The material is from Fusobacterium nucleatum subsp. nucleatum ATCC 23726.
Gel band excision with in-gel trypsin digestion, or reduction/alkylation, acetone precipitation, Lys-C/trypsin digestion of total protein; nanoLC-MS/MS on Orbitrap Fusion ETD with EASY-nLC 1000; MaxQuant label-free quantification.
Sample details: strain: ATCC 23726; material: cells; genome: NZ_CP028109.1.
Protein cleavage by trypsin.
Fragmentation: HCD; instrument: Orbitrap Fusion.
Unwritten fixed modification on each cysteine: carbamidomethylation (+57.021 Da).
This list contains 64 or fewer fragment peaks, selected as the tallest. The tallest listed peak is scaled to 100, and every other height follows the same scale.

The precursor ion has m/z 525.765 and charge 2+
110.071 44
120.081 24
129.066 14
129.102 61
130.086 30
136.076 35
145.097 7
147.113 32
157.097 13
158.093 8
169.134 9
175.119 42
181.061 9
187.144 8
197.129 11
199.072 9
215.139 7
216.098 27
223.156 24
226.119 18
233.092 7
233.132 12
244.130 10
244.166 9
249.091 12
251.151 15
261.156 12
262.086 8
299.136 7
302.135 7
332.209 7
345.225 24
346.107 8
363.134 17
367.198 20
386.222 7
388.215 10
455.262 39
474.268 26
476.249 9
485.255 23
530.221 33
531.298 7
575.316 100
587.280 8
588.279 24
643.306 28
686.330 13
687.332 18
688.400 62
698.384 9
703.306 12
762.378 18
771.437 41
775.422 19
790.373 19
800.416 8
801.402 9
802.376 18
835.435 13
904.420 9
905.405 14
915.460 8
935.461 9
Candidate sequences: {"TNM[Oxidation]ITEAVR": "99%"}
Chemical formula: C42H75N13O16S
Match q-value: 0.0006
Protein: Urocanate reductase (HMPREF0397_1462, D5RE27)
Residues: 379-387
Organism: Fusobacterium nucleatum
Precursor neutral mass: 1049.515 Da
Order not fixed by the main ion series: T1-N2, A7-V8
What each peak is: y(1) = 175.12, y(3) = 345.23, y(4) = 474.27, y(5) = 575.32, y(6) = 688.40, y(7) = 835.44, b(2) = 216.10, b(3) = 363.13, y(1)-NH3 = 158.09, y(7)-CH4SO = 771.44, b(2)-NH3 = 199.07, b(3)-CH4SO = 299.14, b(3)-NH3 = 346.11, int. TEA = 302.14